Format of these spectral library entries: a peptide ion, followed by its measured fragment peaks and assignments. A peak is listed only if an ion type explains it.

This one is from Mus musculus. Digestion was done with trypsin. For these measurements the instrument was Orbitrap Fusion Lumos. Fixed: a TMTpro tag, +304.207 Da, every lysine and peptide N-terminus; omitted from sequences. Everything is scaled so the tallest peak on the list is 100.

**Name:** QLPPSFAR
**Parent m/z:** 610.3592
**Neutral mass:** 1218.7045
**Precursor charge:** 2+
m/z	relative abundance	label
112.087	4	imm(R-17)
120.080	14	imm(F)
158.092	10	y1-17
175.118	54	y1
229.128	9	y2-17
246.155	7	y2
264.134	7	internal-PPS-18
282.144	10	internal-PPS
305.214	12	tag ion
376.197	8	y3-17
393.223	5	y3
405.278	14	a1
429.211	5	internal-PPSF
433.272	97	b1
500.250	12	internal-PPSFA
518.362	13	a2
546.356	97	b2
560.282	9	y5-17
577.311	10	y5
643.407	4	b3
657.335	59	y6-17
674.361	100	y6
770.414	8	y7-17
787.446	34	y7
809.483	7	b5-18
827.495	13	b5
974.557	4	b6
Est. probability: 0.99

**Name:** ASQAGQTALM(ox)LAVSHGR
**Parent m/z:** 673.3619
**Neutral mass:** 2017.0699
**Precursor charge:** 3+
m/z	relative abundance	label
110.071	18	imm(H)
175.120	29	y1
232.140	14	y2
261.126	13	internal-LM(ox)
305.214	27	tag ion
332.163	18	internal-ALM(ox)
369.199	17	y3
376.251	26	b1
456.231	54	y4
463.283	18	b2
555.298	51	y5
573.330	21	b3-18
591.341	73	b3
626.336	88	y6
662.378	69	b4
719.399	81	b5
739.420	87	y7
822.456	78	y8-64
847.457	45	b6
886.454	38	y8
930.494	100	b7-18
935.540	51	y9-64
948.505	92	b7
999.536	52	y9
1001.532	90	b8-18
1006.578	35	y10-64
1019.539	36	b8
1070.574	26	y10
1107.622	23	y11-64
1132.625	19	b9
1171.622	26	y11
Est. probability: 0.99

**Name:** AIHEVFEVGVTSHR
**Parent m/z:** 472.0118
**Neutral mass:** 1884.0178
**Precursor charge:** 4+
m/z	relative abundance	label
110.071	47	imm(H)
120.081	73	imm(F)
158.092	7	y1-17
175.119	34	y1
201.123	6	internal-VT
225.098	3	internal-SH
247.144	3	internal-VF
277.118	5	internal-FE
295.151	4	y2-17
305.214	11	tag ion
312.177	11	y2
399.209	21	y3
483.229	3	y4-17
489.335	28	b2
500.257	57	y4
599.325	11	y5
626.394	43	b3
656.345	25	y6
727.442	11	a4
755.437	100	b4
826.509	12	a5
854.504	68	b5
973.578	9	a6
1001.575	18	b6
1102.621	5	a7
1130.615	29	b7
1286.704	5	b9
Est. probability: 0.98

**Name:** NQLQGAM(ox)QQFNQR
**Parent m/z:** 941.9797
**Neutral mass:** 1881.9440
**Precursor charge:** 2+
m/z	relative abundance	label
175.119	42	y1
303.178	29	y2
305.214	37	tag ion
400.194	32	y3-17
417.223	29	y3
419.257	83	b1
519.321	25	a2
547.316	100	b2
564.287	33	y4
660.399	50	b3
788.461	50	b4
820.412	38	y6
845.483	25	b5
903.448	22	y7-64
916.518	51	b6
999.552	27	b7-64
1031.503	100	y9-64
1159.562	59	y10-64
1272.647	44	y11-64
Est. probability: 0.99

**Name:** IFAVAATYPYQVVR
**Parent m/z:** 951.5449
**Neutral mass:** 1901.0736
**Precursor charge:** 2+
m/z	relative abundance	label
136.075	10	imm(Y)
175.119	38	y1
305.214	36	tag ion
389.182	29	internal-PYQ
390.304	50	a1
418.299	100	b1
488.250	19	internal-PYQV
565.368	34	b2
636.403	39	b3
735.472	22	b4
744.405	14	y6-17
761.428	33	y6
806.513	10	b5
877.545	17	b6
924.494	12	y7
960.582	13	b7-18
1025.539	24	y8
1096.584	19	y9
1123.639	13	b8-18
1167.615	43	y10
1266.684	37	y11
1337.717	33	y12
1484.791	67	y13
Est. probability: 0.99